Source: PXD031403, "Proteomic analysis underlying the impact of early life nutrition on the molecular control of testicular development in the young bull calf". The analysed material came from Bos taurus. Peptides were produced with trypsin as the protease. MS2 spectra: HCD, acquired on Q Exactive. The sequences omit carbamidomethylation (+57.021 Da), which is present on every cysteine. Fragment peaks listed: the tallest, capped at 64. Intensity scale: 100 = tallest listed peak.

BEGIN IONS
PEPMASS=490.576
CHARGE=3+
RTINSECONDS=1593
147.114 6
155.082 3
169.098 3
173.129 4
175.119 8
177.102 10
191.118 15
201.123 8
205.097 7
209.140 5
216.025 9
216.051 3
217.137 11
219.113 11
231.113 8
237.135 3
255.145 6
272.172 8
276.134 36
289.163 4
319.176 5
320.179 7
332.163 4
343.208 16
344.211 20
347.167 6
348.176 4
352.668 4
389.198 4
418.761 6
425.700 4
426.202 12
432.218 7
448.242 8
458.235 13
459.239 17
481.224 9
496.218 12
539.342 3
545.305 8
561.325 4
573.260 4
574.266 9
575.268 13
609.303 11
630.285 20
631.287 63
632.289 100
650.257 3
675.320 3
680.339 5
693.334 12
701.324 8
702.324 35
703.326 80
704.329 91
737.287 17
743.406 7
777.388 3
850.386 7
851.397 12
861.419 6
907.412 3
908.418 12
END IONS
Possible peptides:
1. ALHAQGDPALSM(+15.99)SR (confidence 0.90)
Modified residues: oxidation on M12; Calculated mass: 1468.7093 Da; Intensity explained: 11%; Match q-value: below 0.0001; Protein: Protein farnesyltransferase subunit beta (FNTB, P49355); Protein positions: 314-327
Ions assigned:
ion	m/z
y(1)+	175.119
y(3)++	205.097
y(6)-NH3++	332.163
b(7)++	347.167
y(7)++	389.198
y(4)-CH4SO+	432.218
y(4)+	496.218
y(5)-CH4SO+	545.305
y(5)+	609.303
b(7)-H2O+	675.320
y(6)+	680.339
b(7)+	693.334
y(7)+	777.388
b(9)+	861.419